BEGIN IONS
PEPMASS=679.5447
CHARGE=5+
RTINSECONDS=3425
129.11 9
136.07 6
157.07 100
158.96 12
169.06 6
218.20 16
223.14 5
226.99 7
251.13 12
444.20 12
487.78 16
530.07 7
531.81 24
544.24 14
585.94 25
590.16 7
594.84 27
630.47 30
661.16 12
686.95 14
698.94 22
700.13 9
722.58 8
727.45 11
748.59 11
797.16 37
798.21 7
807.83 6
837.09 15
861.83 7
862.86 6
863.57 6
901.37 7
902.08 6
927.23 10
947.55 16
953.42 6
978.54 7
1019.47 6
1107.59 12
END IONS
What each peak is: y2 +AK at 218.20, y4 +PE at 444.20, y12 2+ at 698.94, y13 2+ +V at 748.59, y14 2+ +P at 797.16, y15 2+ +E at 861.83, y17 2+ +GD at 947.55, y22 3+ at 807.83, b6 at 722.58, b8 2+ +HD at 487.78, b9 2+ +L at 544.24, b10 2+ +T at 594.84, b11 2+ +A at 630.47, b12 2+ +I at 686.95, b15 2+ +QGD at 837.09, b16 2+ +E at 901.37, y1-H2O at 129.11, imm. Y at 136.07
Possible identities:
#1 LRSFSMHDLTAIQGDEPVGHRPYQTLPEAK, 90%
Mods: none
Precursor mass error: -1.9 ppm
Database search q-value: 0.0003
Taxon: Mus musculus

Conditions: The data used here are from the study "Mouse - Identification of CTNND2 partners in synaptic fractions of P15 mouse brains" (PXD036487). The material is from Mus musculus. The sample: strain: Swiss; material: brain synaptic membrane fraction; time: postnatal day 15. Protein digestion was performed with trypsin. Run on Orbitrap Fusion, fragmented with HCD. MS2 resolution: low (0.5 m/z tolerance).